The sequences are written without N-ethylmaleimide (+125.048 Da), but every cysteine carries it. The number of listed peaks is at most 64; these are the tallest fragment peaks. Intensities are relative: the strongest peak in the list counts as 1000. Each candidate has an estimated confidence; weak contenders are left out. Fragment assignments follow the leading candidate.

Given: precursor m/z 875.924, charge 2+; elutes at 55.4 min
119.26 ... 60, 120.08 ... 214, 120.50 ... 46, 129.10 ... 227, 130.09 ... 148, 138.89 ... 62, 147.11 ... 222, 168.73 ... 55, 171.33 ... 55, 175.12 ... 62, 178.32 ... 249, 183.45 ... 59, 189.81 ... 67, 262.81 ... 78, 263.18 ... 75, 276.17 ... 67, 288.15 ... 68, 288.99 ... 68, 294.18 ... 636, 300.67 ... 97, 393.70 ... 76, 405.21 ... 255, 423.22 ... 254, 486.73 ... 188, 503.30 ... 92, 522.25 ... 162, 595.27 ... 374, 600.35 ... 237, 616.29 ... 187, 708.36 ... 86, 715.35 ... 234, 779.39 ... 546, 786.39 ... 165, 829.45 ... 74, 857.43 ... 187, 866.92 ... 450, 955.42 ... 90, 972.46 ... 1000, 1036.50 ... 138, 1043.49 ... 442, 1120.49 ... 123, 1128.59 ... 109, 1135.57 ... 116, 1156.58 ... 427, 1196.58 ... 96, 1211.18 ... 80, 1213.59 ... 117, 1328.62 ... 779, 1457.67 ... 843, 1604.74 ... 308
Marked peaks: 147.11 y1, 294.18 y2, 423.22 y3, 595.27 y5, 708.36 y6, 779.39 y7, 1036.50 y10, 1135.57 y11, 288.15 b2, 616.29 b5, 715.35 b6, 786.39 b7, 857.43 b8, 972.46 b9, 486.73 b9^2+, 1043.49 b10, 522.25 b10^2+, 1156.58 b11, 1213.59 b12, 1328.62 b13, 1457.67 b14, 1604.74 b15, 129.10 y1-H2O, 130.09 y1-NH3, 276.17 y2-H2O, 405.21 y3-H2O, 955.42 b9-NH3, 1196.58 b12-NH3, 1128.59 a11, 866.92 parent-H2O^2+, 120.08 immonium F
First choice: RMAQEVAADALGDEFK (confidence 0.99)
Formula: C74H119N21O26S; Monoisotopic mass: 1749.8356 Da; Explained intensity: 84%; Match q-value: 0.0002; Neutral mass: 1749.833 Da; Order taken from the database: R1-M2, A3-E5

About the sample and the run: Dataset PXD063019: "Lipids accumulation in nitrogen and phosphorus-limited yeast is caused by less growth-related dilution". The study covers Yarrowia lipolytica and Rhodotorula toruloides. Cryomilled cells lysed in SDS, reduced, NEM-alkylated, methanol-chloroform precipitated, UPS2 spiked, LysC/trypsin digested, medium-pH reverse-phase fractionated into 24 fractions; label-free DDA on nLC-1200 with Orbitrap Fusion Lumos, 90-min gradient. Protein digestion was performed with trypsin. The data were collected using HCD fragmentation.